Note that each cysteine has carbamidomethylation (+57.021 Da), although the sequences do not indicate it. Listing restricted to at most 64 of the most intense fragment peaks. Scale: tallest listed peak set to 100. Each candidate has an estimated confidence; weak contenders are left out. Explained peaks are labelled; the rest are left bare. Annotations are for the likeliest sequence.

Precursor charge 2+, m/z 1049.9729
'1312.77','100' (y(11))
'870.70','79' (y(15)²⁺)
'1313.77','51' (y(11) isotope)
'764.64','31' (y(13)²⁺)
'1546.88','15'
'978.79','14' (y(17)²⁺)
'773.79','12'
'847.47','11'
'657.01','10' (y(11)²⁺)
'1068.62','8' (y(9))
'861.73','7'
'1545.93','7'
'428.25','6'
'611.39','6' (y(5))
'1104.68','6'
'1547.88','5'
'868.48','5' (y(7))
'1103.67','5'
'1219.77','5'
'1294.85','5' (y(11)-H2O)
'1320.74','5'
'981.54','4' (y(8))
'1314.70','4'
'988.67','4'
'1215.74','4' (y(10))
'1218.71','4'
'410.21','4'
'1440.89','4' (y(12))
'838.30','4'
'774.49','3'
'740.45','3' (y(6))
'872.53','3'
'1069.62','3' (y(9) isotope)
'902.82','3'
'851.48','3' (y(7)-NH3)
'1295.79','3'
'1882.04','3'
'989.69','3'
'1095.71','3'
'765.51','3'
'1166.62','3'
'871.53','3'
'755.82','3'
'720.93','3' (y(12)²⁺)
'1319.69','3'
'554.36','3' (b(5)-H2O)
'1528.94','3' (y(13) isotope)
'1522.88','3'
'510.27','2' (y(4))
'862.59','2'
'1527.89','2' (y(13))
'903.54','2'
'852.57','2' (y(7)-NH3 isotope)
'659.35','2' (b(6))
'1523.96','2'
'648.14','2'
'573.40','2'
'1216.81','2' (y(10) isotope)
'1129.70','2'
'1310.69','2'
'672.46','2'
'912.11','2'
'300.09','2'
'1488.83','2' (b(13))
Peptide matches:
1. (+27.99)-DTDPDSKPFSLQETYEAK - 85%
Modifications: formylation on the N-terminus | Mass error: -3.1 ppm | Share of listed intensity explained: 69% | Bonds covered: 12 of 17 | Residues the ladder does not order: T2-D3, P4-D5, Y15-K18

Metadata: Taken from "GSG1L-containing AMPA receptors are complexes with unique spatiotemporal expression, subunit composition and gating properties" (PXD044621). Sampled organism(s): Rattus norvegicus. The digesting enzyme was trypsin. Mass spectrometer used: LTQ Orbitrap Elite. The fragment scans are low resolution (about ±0.5 m/z).